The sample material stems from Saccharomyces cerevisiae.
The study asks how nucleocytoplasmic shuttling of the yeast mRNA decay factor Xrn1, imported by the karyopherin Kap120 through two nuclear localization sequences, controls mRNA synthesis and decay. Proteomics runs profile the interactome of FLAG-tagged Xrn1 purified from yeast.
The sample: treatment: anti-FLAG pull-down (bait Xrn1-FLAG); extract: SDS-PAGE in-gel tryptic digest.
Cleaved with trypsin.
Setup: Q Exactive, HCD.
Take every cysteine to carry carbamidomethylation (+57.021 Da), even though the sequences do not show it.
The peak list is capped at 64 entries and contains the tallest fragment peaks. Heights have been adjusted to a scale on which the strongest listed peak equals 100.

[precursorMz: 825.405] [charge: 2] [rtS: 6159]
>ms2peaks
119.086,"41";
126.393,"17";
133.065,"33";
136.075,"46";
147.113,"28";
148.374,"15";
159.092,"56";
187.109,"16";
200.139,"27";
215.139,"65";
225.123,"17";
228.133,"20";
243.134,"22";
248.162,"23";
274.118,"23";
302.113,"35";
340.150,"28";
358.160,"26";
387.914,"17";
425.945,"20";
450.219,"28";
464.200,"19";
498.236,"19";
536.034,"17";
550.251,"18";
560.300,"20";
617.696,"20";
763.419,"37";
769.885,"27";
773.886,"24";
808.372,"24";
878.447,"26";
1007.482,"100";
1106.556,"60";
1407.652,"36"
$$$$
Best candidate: EIDWVEDSLLSDTK
Confidence: good
Explained intensity: 58%
Cleavages seen: 9 of 13
Protein's organism: Saccharomyces cerevisiae
Precursor neutral mass: 1648.795 Da
Labelled peaks: 147.113 [y1], 159.092 [immonium W], 215.139 [a2], 225.123 [b2-H2O], 243.134 [b2], 248.162 [y2], 274.118 [int(DW-CO)], 302.113 [int(DW)], 340.150 [b3-H2O], 358.160 [b3], 450.219 [y4], 763.419 [y7], 878.447 [y8], 1007.482 [y9], 1106.556 [y10], 1407.652 [y12]